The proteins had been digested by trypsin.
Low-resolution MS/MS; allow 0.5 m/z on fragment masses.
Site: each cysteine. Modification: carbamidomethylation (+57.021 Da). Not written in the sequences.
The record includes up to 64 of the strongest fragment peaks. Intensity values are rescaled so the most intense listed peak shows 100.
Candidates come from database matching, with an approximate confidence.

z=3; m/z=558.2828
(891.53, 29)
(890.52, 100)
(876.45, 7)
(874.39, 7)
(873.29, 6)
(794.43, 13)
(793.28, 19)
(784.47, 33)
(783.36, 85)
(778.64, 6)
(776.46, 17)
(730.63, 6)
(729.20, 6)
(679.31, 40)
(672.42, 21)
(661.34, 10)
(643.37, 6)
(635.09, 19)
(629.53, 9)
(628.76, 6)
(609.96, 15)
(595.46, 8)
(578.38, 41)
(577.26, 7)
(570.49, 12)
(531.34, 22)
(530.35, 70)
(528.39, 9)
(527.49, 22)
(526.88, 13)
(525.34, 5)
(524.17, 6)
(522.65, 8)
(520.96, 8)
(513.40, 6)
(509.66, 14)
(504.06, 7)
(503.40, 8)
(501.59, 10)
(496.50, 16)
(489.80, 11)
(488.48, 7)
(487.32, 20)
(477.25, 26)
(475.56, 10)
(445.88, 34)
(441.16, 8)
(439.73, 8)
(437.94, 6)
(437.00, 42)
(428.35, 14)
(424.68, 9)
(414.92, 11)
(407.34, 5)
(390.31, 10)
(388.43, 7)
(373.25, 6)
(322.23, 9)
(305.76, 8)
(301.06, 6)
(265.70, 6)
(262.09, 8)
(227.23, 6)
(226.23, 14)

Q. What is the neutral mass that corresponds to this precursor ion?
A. Neutral mass: 1671.827 Da; formula: (m/z − 1.00728) × 3.

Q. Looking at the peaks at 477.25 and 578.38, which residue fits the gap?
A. The step is 101.13; threonine (T) has residue mass 101.05 and matches it.

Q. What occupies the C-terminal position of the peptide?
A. Residue: arginine (R).

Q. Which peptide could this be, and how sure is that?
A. SRENAPKPNTTSQSR [secure]

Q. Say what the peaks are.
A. b2-H2O+ (226.23) | y2+ (262.09) | y3+ (390.31) | b8++ (441.16) | y8++ (445.88) | y4+ (477.25) | b4+ (487.32) | b4+ isotope (488.48) | y9++ (509.66) | y5+ (578.38) | y6-H2O+ (661.34) | y6+ (679.31) | b7+ (783.36) | b7+ isotope (784.47) | y7+ or y14++ (793.28) | y8+ (890.52) | y8+ isotope (891.53)

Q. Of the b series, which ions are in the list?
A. b4, b7 and b8.

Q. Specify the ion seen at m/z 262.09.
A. You are looking at y2+ at m/z 262.09, which corresponds to the last 2 residues (SR), charge 1+.